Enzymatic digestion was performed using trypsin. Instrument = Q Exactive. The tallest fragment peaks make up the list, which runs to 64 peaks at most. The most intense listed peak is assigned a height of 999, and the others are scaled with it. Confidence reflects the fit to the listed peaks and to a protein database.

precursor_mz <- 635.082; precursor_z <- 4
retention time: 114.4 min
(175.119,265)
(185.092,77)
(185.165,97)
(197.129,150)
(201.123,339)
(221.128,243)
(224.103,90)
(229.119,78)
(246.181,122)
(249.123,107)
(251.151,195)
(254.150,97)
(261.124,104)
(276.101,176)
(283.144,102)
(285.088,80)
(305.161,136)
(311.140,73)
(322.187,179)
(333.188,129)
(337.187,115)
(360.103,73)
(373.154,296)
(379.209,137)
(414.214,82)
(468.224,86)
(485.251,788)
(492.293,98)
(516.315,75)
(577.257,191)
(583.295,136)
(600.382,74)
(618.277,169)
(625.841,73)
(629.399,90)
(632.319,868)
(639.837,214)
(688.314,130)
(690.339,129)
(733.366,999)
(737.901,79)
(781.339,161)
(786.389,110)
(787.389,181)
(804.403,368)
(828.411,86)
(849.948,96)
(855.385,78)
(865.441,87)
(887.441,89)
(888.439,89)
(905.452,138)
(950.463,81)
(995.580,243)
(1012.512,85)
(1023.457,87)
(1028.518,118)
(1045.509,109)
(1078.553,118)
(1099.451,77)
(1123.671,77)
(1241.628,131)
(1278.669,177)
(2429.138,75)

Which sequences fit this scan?
SLKDEDVLQHLPVGTTATFYFR
Posterior probability: 99%

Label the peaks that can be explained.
[(175.119, "y1"), (322.187, "y2"), (485.251, "y3"), (632.319, "y4"), (733.366, "y5"), (804.403, "y6"), (905.452, "y7"), (201.123, "b2"), (688.314, "b6"), (787.389, "b7"), (1028.518, "b9"), (583.295, "b10++"), (1278.669, "b11"), (639.837, "b11++"), (737.901, "b13++"), (305.161, "y2-NH3"), (468.224, "y3-NH3"), (786.389, "y6-H2O"), (887.441, "y7-H2O"), (1045.509, "y9-H2O"), (1241.628, "y11-H2O"), (197.129, "int(PV)"), (221.128, "int(TF-CO)"), (249.123, "int(TF)"), (251.151, "int(HL)"), (254.150, "int(PVG)"), (283.144, "int(FY-CO)"), (311.140, "int(FY)"), (360.103, "int(DED)"), (379.209, "int(LQH)"), (492.293, "int(LQHL)"), (888.439, "y7-H2O iso1")]

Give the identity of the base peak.
m/z 733.366: y5, the last 5 residues (TFYFR), charge 1+.

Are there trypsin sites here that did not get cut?
1 missed, following K3.